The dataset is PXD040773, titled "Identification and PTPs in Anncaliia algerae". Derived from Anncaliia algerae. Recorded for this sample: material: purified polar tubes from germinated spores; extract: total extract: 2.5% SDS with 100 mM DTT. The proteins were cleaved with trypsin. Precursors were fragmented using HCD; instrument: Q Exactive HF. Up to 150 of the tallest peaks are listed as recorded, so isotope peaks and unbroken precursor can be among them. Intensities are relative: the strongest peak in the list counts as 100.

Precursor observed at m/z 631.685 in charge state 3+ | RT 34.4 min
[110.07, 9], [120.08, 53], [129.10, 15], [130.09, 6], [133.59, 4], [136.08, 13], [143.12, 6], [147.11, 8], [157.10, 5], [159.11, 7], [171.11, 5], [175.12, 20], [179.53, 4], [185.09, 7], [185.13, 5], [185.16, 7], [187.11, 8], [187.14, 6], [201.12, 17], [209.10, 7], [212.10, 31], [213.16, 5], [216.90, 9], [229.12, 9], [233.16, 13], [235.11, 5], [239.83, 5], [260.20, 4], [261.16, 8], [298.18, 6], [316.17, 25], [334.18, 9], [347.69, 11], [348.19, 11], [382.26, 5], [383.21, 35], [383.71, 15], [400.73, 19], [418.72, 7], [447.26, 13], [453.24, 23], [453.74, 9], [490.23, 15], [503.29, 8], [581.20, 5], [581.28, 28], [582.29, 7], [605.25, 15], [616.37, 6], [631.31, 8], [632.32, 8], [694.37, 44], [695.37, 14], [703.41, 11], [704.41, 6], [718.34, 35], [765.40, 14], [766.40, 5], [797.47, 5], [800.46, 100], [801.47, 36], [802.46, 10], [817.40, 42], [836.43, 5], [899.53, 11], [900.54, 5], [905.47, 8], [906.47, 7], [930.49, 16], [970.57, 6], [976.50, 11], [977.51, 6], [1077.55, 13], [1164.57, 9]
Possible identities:
#1 HAIAMGIAASAVPSLLQSR (99%)
Monoisotopic mass: 1892.0302 Da
Backbone bonds with an ion: 12 of 18
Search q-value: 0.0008
Protein match: Large ribosomal subunit protein uL4 (H312_02237, A0A059F047)
Protein positions: 119-137
Precursor neutral mass: 1892.033 Da
Order not shown by the fragments: H1-A2, I3-G6, L16-S18
Matched peaks: 110.07 immonium H; 143.12 int GI-CO; 157.10 int PS-CO; 171.11 int GI; 175.12 y1; 185.09 int PS; 185.13 int AI; 201.12 int SL; 209.10 b2; 298.18 int PSL; 316.17 int IAM; 347.69 b7++; 383.21 b8++; 383.71 b8++ isotope; 400.73 y7++; 418.72 b9++; 453.24 b10-H2O++; 453.74 b10-H2O++ isotope; 503.29 y4; 581.28 b6; 582.29 b6 isotope; 616.37 y5; 694.37 b7; 695.37 b7 isotope; 703.41 y6; 704.41 y6 isotope; 765.40 b8; 766.40 b8 isotope; 800.46 y7; 801.47 y7 isotope; 836.43 b9; 899.53 y8; 905.47 b10-H2O; 906.47 b10-H2O isotope; 970.57 y9; 976.50 b11-H2O
Likely interfering peptide: VSFLVLDEADR [z=2] - 187.11 b2; 334.18 b3; 447.26 b4; 490.23 y4; 605.25 y5; 718.34 y6; 817.40 y7; 930.49 y8; 1077.55 y9